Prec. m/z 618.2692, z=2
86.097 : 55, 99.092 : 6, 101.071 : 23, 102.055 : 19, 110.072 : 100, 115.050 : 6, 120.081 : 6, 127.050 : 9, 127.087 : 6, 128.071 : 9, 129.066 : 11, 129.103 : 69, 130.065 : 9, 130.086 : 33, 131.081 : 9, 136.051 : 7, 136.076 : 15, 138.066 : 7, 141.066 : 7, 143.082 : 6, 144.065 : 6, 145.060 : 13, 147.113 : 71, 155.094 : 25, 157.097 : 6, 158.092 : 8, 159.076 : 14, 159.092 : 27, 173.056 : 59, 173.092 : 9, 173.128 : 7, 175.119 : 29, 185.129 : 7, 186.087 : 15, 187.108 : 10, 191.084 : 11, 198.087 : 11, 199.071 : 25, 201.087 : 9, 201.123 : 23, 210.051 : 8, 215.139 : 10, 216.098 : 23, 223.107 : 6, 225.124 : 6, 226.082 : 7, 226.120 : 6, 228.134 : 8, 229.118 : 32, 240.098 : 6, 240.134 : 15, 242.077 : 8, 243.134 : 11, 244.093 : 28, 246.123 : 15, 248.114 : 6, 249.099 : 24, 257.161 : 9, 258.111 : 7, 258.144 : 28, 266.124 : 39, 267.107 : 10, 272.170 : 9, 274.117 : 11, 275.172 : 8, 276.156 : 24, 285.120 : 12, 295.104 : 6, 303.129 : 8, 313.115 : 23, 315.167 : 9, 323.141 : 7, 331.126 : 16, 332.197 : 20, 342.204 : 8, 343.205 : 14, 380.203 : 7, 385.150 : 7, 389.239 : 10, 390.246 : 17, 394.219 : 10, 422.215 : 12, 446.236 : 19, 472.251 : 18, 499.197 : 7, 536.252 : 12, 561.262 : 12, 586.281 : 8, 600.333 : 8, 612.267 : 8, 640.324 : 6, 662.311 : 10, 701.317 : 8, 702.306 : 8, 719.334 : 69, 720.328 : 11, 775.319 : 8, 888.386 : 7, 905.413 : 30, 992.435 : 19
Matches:
1. N(deam)GASWGTDNGQK | 99%
Modified residues: deamidation on N1 | Formula: C50H74N16O21 | Calculated monoisotopic mass: 1234.5214 Da | Backbone bonds with an ion: 10 of 11 | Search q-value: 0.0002 | Protein match: VWFA domain-containing protein (kola-4, Q9XUT9)
Matched peaks: 101.071 is imm(Q) | 129.103 is y1-H2O | 130.086 is y1-NH3 | 145.060 is a2 | 147.113 is y1 | 159.092 is imm(W) | 173.056 is b2 | 216.098 is a3 | 226.082 is b3-H2O | 244.093 is b3 | 257.161 is y2-H2O | 258.144 is y2-NH3 | 275.172 is y2 | 303.129 is a4 | 313.115 is b4-H2O | 315.167 is y3-NH3 | 331.126 is b4 | 332.197 is y3 | 446.236 is y4 | 499.197 is b5-H2O | 561.262 is y5 | 662.311 is y6 | 701.317 is y7-H2O | 702.306 is y7-NH3 | 719.334 is y7 | 888.386 is y8-NH3 | 905.413 is y8 | 992.435 is y9

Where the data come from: The study covers Caenorhabditis elegans and Homo sapiens. The peptides come from proteins digested with trypsin. Spectra from Q Exactive HF, fragmentation method HCD.